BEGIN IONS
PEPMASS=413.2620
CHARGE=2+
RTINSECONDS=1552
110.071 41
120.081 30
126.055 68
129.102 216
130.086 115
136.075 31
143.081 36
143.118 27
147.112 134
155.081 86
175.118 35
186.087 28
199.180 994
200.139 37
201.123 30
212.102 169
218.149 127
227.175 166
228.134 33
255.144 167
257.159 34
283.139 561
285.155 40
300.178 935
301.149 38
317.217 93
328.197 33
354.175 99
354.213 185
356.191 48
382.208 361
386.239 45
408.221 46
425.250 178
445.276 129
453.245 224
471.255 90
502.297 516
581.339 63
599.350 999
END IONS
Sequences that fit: {"IIPGGAVAK": "confident"}
Molecular formula: C38H68N10O10
Calculated monoisotopic mass: 824.5120 Da
Precursor error: -3.1 ppm
Explained intensity: 82%
Backbone bonds with an ion: 6 of 8
Species: Homo sapiens
Stretches of unproven order: G5-A6
Fragment ions:
- 129.102: y(1)-18
- 130.086: y(1)-17
- 147.112: y(1)
- 155.081: internal-PG
- 186.087: internal-GGA
- 199.180: a(2)
- 200.139: y(2)-18
- 201.123: y(2)-17
- 212.102: internal-PGG
- 218.149: y(2)
- 227.175: b(2)
- 228.134: internal-GAV
- 283.139: internal-PGGA
- 285.155: internal-GGAV
- 300.178: y(7)^2
- 317.217: y(3)
- 382.208: internal-PGGAV
- 445.276: y(5)
- 453.245: internal-PGGAVA
- 502.297: y(6)
- 599.350: y(7)

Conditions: Species: Homo sapiens. Precursor fragmentation: HCD.